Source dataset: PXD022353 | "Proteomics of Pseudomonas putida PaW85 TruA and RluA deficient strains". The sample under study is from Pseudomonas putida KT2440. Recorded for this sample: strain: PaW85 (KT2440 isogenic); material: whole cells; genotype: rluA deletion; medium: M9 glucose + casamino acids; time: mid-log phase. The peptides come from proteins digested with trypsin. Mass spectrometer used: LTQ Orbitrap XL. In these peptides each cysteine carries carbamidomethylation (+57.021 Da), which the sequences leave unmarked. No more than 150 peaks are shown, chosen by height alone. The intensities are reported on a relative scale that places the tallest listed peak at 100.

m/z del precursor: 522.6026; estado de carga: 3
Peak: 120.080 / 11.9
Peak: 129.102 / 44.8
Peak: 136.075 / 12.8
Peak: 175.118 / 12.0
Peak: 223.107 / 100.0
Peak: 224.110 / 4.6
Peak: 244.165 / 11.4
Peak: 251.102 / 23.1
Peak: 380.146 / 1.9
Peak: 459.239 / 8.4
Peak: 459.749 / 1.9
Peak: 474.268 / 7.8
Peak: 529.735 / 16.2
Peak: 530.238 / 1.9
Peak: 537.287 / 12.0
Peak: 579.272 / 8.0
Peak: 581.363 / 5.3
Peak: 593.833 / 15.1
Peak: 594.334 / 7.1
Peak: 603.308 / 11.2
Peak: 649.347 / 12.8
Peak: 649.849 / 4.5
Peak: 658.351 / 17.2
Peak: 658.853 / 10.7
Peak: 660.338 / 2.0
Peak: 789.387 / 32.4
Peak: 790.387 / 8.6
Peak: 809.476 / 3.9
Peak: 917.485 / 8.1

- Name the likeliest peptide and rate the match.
    SYELGVKWEALDR (secure)

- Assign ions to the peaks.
  136.075 (imm. Y) | 175.118 (y1) | 223.107 (a2) | 224.110 (a2 M+1) | 251.102 (b2) | 380.146 (b3) | 459.239 (y7++) | 474.268 (y4) | 537.287 (y9++) | 593.833 (y10++) | 594.334 (y10++ M+1) | 603.308 (y5) | 649.347 (y11-H2O++) | 649.849 (y11-H2O++ M+1) | 658.351 (y11++) | 658.853 (y11++ M+1) | 789.387 (y6) | 790.387 (y6 M+1) | 917.485 (y7)

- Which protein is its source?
  Metal-pseudopaline receptor CntO (PP_3155, Q88I46), residues 516 to 528.